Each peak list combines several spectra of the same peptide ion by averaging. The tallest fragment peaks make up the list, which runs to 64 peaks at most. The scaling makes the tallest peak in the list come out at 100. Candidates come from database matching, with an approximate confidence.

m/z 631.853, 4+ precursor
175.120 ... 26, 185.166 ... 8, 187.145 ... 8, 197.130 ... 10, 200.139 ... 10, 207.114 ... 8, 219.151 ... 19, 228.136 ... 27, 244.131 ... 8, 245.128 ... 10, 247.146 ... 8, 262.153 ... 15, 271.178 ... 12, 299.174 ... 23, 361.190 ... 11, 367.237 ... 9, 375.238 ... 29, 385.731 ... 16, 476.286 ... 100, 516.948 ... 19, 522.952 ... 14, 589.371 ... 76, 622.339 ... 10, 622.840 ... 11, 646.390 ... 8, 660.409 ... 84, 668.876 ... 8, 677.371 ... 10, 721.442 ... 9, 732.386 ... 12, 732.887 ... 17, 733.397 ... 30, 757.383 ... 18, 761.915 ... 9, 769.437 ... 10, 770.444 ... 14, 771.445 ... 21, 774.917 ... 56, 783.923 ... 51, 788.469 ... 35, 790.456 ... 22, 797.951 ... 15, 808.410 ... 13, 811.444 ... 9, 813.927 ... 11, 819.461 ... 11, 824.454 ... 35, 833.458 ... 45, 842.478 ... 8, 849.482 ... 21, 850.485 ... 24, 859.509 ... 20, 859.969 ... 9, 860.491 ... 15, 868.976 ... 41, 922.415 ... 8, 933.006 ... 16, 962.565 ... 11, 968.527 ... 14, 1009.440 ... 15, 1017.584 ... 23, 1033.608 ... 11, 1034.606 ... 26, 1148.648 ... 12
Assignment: KLFKEPGVQHTAETVAQALTISR
Confidence in the match: 99%
Modifications: none | Calculated mass: 2523.3809 Da | Intensity explained: 63% | Cleavages seen: 11 of 22 | Protein: Transcriptional regulatory protein DpiA (dpiA, P0AEF4) | Species: Escherichia coli
What each peak is: 175.12 [y1], 200.14 [int. VQ-CO], 228.14 [int. VQ], 245.13 [y2-NH3], 262.15 [y2], 299.17 [int. VAQ], 375.24 [y3], 385.73 [y7-H2O^2+], 476.29 [y4], 522.95 [b14^3+], 589.37 [y5], 622.34 [b17^3+], 660.41 [y6], 668.88 [b12^2+], 733.40 [b13^2+], 771.45 [y7-NH3], 774.92 [b14-H2O^2+], 783.92 [b14^2+], 788.47 [y7], 824.45 [b15-H2O^2+], 833.46 [b15^2+], 842.48 [y8-NH3], 859.51 [y8], 859.97 [b16-H2O^2+], 868.98 [b16^2+], 933.01 [b17^2+], 968.53 [b18^2+]

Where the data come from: Sample organism: Escherichia coli. MS2 fragmentation method: HCD.